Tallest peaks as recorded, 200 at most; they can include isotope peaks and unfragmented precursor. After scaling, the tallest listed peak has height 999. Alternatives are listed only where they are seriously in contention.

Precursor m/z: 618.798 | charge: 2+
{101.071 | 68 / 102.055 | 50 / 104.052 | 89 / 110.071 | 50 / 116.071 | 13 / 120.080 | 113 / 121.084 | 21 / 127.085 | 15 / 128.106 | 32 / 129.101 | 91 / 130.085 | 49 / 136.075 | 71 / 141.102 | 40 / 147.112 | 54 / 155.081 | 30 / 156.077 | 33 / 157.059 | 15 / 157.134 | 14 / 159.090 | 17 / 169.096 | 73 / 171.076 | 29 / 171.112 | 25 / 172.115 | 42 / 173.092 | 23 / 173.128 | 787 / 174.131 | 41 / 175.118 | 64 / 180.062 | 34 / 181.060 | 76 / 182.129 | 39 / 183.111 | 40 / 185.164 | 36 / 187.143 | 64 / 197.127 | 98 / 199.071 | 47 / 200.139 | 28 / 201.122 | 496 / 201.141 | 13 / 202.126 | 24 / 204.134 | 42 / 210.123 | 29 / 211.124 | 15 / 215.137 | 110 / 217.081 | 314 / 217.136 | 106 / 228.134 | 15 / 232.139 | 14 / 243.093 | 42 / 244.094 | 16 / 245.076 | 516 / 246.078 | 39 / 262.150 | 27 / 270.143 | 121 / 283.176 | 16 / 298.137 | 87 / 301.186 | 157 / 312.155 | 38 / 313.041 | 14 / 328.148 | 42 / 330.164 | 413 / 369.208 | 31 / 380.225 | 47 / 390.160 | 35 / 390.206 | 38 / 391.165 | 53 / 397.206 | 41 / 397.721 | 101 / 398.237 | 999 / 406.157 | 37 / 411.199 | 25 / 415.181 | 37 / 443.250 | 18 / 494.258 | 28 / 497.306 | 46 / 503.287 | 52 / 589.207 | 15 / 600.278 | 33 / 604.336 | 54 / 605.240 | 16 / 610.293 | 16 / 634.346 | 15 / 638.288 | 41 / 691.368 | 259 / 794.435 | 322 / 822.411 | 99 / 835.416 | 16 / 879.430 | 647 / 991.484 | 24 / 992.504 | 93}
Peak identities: y1 +R at 175.118, y2 +S at 262.150, y3 +Q at 390.206, y4 +L at 503.287, y5 +T at 604.336, y6 +S at 691.368, y7 +M at 822.411, y8 +G at 879.430, y9 +I at 992.504, b2 +DE at 245.076, b4 +IG at 415.181, a2 at 217.081, a3 at 330.164, Imm-Q at 101.071, Imm-E at 102.055, Imm-M at 104.052, b2 isotope at 246.078
Best candidate: DEIGMSTLQSR
How sure: secure, 99%
Competing matches: none
Modifications: none
Formula: C49H85N15O20S
Calculated monoisotopic mass: 1235.5816 Da
Bond coverage: 9 of 10
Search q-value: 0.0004

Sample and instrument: The proteins underwent trypsin digestion. Tandem mass spectra were obtained on Q Exactive. Charge deconvolution was applied to those fragments whose charge was readable.